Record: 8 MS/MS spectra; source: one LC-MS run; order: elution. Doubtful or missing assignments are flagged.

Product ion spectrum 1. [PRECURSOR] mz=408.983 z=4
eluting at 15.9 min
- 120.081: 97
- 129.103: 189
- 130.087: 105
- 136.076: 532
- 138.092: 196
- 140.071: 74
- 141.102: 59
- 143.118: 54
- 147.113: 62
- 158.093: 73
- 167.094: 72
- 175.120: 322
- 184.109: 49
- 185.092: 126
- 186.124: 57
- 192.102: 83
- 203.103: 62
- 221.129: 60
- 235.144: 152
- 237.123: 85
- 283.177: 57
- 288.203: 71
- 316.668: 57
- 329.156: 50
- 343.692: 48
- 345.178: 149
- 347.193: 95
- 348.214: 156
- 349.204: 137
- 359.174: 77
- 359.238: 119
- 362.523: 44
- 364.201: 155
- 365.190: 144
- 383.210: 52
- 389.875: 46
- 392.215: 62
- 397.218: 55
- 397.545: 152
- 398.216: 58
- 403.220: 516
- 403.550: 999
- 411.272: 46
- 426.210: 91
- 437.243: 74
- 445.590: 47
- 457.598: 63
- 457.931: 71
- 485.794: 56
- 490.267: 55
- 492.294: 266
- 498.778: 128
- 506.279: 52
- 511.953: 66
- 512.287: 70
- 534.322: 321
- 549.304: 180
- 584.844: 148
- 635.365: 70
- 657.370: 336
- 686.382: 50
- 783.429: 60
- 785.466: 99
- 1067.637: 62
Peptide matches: {"VYTTTPK[Carbamidomethyl]KPNSALR": "80%", "VYTTTPKK[Carbamidomethyl]PNSALR": "5%"}
The site of the modification is ambiguous.
Peak assignments under the best match:
175.120: y1
288.203: y2
359.238: y3
657.370: y6
785.466: y7
485.794: y8^2
1067.637: y9
534.322: y9^2
584.844: y10^2
635.365: y11^2
457.598: y12^3
511.953: y13^3
158.093: y1-NH3
235.144: a2
411.272: PK[Carbamidomethyl]K internal
136.076: imm Y
457.931: y12^3 isotope
512.287: y13^3 isotope

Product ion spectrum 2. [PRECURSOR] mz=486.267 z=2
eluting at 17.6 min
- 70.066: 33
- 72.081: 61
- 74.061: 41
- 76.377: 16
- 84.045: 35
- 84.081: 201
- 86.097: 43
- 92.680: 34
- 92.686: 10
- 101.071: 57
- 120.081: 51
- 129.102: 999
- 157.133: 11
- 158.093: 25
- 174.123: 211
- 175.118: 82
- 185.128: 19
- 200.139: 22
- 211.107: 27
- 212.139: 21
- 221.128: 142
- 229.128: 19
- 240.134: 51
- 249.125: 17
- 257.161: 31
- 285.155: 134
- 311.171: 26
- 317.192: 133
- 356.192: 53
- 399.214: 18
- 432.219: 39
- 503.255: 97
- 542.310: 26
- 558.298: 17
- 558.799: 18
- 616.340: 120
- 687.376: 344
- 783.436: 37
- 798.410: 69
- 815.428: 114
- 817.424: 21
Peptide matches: {"[Carbamidomethyl]-VQALADAAR": "90%"}
Monoisotopic mass: 970.5196 Da; Stretches of unproven order: none
Peak assignments:
175.118: y1
317.192: y3
432.219: y4
503.255: y5
616.340: y6
687.376: y7
815.428: y8
285.155: b2
356.192: b3
158.093: y1-NH3
229.128: y2-NH3
798.410: y8-NH3
399.214: y8-H2O^2
129.102: a1
257.161: a2
157.133: AL-CO internal
185.128: AL internal
72.081: imm V
84.045: imm Q-NH3
86.097: imm L/I
101.071: imm Q

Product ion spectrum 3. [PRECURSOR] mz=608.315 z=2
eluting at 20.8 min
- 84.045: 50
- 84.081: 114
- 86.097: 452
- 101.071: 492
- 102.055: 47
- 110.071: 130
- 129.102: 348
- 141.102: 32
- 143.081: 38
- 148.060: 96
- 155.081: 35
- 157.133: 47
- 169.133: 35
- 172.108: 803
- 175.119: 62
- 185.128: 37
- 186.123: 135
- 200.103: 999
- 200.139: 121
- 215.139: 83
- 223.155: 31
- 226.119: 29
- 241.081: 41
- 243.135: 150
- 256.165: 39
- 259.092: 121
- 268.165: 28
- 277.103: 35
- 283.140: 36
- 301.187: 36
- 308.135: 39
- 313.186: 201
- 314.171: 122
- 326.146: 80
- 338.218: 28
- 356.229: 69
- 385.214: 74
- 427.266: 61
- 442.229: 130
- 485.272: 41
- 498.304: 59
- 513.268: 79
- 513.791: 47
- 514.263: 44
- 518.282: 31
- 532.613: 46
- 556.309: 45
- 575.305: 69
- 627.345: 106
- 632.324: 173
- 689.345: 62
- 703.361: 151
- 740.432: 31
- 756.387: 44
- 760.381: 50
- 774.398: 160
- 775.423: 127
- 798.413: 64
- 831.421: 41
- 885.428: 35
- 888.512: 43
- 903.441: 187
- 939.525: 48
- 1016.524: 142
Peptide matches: {"[Carbamidomethyl]-AAIEAAGGKIEE": "70%"}
Peak assignments:
148.060: y1
277.103: y2
518.282: y4
575.305: y5
632.324: y6
703.361: y7
774.398: y8
903.441: y9
1016.524: y10
200.103: b2
313.186: b3
442.229: b4
513.268: b5
939.525: b10
259.092: y2-H2O
756.387: y8-H2O
885.428: y9-H2O
101.071: a1
172.108: a2
485.272: a5
143.081: AA internal
157.133: AI-CO internal
185.128: AI internal
186.123: GK internal
215.139: IE-CO internal
243.135: IE internal
314.171: AIE internal
356.229: GGKI internal
84.045: imm E-H2O
84.081: imm K-NH3
86.097: imm L/I
102.055: imm E

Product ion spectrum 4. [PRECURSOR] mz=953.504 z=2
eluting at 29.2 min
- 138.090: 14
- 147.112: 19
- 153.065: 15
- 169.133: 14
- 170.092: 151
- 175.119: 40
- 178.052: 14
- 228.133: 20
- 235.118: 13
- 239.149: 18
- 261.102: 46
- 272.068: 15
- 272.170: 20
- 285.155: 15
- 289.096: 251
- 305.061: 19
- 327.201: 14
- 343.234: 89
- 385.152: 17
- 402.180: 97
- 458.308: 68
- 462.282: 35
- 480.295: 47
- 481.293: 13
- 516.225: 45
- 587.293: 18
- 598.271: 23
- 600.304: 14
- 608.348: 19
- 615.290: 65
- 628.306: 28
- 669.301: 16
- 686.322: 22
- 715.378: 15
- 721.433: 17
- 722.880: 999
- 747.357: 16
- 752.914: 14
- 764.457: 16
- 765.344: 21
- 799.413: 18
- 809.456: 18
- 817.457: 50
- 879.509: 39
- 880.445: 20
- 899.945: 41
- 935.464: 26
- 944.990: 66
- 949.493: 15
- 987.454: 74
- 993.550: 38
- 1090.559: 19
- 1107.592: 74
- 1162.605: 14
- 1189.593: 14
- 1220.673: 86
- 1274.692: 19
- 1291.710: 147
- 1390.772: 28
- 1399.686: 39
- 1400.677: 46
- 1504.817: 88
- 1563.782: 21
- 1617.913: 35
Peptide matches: {"[Carbamyl]-NMINVALNNGTLQHPVK": "60%"}
Peak assignments:
147.112: y1
343.234: y3
480.295: y4
608.348: y5
721.433: y6
879.509: y8
993.550: y9
1107.592: y10
1220.673: y11
1291.710: y12
1390.772: y13
1504.817: y14
752.914: y14^2
1617.913: y15
809.456: y15^2
289.096: b2
402.180: b3
516.225: b4
615.290: b5
686.322: b6
799.413: b7
1563.782: b14
880.445: b16^2
462.282: y4-H2O
1090.559: y10-NH3
1274.692: y12-NH3
272.068: b2-NH3
385.152: b3-NH3
598.271: b5-NH3
669.301: b6-NH3
261.102: a2
587.293: a5
944.990: p-NH3^2
228.133: IN internal
235.118: HP internal
285.155: NVA internal
327.201: INV internal

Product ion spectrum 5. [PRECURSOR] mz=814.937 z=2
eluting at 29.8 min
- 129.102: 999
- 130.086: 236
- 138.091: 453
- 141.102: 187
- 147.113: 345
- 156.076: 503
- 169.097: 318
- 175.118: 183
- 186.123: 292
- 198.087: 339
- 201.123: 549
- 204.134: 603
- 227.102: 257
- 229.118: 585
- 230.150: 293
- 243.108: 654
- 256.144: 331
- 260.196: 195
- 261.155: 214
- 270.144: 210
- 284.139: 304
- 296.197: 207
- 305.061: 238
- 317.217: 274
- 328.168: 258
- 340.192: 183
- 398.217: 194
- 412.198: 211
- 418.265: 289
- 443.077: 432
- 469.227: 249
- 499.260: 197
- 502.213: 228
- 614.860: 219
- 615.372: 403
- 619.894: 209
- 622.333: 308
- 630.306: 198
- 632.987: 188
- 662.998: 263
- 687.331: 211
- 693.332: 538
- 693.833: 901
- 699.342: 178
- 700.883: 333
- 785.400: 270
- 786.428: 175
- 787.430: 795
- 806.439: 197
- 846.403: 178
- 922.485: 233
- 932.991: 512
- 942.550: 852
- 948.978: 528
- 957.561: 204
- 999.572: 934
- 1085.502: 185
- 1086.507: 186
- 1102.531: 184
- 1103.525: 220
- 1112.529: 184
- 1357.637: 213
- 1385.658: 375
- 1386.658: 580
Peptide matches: {"VEGDTK[Carbamidomethyl]PELELTLK": "10%", "VEGDTKPELE[Carbamidomethyl]LTLK": "10%", "VEGDTKPE[Carbamidomethyl]LELTLK": "5%"}
The site of the modification is ambiguous.
Peak assignments under the best match:
147.113: y1
260.196: y2
942.550: y8
614.860: y10^2
700.883: y12^2
229.118: b2
502.213: b5
687.331: b6
129.102: y1-H2O
130.086: y1-NH3
201.123: a2

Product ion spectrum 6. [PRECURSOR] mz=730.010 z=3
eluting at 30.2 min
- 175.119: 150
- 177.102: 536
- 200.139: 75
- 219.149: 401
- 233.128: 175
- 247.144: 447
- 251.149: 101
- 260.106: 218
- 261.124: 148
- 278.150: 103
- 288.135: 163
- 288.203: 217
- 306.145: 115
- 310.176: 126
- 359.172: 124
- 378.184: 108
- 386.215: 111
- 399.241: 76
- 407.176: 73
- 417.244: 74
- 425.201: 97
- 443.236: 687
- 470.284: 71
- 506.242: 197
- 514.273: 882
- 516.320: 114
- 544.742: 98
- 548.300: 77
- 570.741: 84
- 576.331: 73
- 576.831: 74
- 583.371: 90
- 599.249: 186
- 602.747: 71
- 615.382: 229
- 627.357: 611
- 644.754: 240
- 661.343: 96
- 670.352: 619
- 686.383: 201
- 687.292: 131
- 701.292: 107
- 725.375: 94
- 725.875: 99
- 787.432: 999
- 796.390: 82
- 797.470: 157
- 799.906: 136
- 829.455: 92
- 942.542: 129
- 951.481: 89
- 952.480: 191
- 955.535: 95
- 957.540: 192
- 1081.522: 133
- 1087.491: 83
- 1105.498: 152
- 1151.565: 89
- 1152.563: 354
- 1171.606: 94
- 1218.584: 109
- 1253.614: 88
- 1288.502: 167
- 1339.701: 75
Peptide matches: {"LHVHDEN[Ammonia-loss]NEC[Carbamidomethyl]GIGDVVEIR": "35%", "LHVHDENN[Ammonia-loss]EC[Carbamidomethyl]GIGDVVEIR": "35%"}
The site of the modification is ambiguous.
Peak assignments under the best match:
175.119: y1
288.203: y2
417.244: y3
516.320: y4
615.382: y5
787.432: y7
957.540: y9
251.149: b2
1288.502: b11
644.754: b11^2
701.292: b12^2
399.241: y3-H2O

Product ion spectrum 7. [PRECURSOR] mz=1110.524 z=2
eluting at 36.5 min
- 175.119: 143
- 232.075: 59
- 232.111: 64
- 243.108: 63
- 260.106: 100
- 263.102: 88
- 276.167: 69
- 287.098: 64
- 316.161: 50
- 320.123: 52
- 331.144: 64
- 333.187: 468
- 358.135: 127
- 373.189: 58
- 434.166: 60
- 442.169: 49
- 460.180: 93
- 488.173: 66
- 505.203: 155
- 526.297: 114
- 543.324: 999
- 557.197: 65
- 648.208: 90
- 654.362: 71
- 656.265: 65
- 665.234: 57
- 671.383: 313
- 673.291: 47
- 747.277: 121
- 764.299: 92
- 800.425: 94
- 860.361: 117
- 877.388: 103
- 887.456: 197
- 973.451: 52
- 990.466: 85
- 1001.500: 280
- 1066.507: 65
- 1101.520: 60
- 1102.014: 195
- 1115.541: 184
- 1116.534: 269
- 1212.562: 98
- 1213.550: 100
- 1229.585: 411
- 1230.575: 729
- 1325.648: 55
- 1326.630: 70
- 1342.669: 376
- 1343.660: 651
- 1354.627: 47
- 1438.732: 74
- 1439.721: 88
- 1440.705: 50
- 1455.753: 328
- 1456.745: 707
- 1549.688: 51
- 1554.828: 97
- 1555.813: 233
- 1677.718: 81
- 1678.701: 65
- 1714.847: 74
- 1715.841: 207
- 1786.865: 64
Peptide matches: {"FDGNAC[Carbamidomethyl]VILNN[Deamidated]NSEQPIGTR": "35%", "FDGNAC[Carbamidomethyl]VLLNN[Deamidated]NSEQPIGTR": "35%", "FDGNAC[Carbamidomethyl]VILN[Deamidated]NNSEQPIGTR": "30%"}
Peak assignments under the best match:
175.119: y1
276.167: y2
333.187: y3
543.324: y5
671.383: y6
800.425: y7
887.456: y8
1001.500: y9
1116.534: y10
1230.575: y11
1343.660: y12
1456.745: y13
1555.813: y14
1715.841: y15
1786.865: y16
263.102: b2
320.123: b3
434.166: b4
505.203: b5
665.234: b6
764.299: b7
877.388: b8
990.466: b9
1677.718: b15
316.161: y3-NH3
526.297: y5-NH3
654.362: y6-NH3
1212.562: y11-H2O
1213.550: y11-NH3
1325.648: y12-H2O
1326.630: y12-NH3
1438.732: y13-H2O
1439.721: y13-NH3
488.173: b5-NH3
648.208: b6-NH3
747.277: b7-NH3
860.361: b8-NH3
973.451: b9-NH3
1101.520: p-H2O^2
1102.014: p-NH3^2
232.075: AC[Carbamidomethyl] internal
232.111: C[Carbamidomethyl]V-CO internal
243.108: GNA internal
260.106: C[Carbamidomethyl]V internal
287.098: DGN internal
331.144: AC[Carbamidomethyl]V internal
358.135: DGNA internal
373.189: C[Carbamidomethyl]VI internal

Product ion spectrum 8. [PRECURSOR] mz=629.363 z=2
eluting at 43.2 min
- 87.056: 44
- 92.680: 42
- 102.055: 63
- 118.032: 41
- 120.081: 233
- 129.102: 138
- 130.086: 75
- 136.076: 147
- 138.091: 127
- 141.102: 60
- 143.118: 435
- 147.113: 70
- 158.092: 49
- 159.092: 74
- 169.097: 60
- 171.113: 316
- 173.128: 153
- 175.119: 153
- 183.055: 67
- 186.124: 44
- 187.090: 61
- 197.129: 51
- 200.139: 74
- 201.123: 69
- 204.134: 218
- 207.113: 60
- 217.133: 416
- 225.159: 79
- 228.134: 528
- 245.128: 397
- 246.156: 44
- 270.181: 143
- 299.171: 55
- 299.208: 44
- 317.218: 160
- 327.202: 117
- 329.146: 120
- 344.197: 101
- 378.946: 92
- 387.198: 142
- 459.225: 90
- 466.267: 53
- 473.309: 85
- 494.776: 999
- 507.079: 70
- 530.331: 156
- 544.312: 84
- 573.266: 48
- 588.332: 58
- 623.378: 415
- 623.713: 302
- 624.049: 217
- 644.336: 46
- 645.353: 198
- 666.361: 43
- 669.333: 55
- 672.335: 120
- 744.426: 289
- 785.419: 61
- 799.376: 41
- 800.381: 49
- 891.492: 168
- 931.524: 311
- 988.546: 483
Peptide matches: no reliable match

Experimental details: Sample details: method: data-dependent acquisition. The digestion used trypsin. Fragmentation = HCD.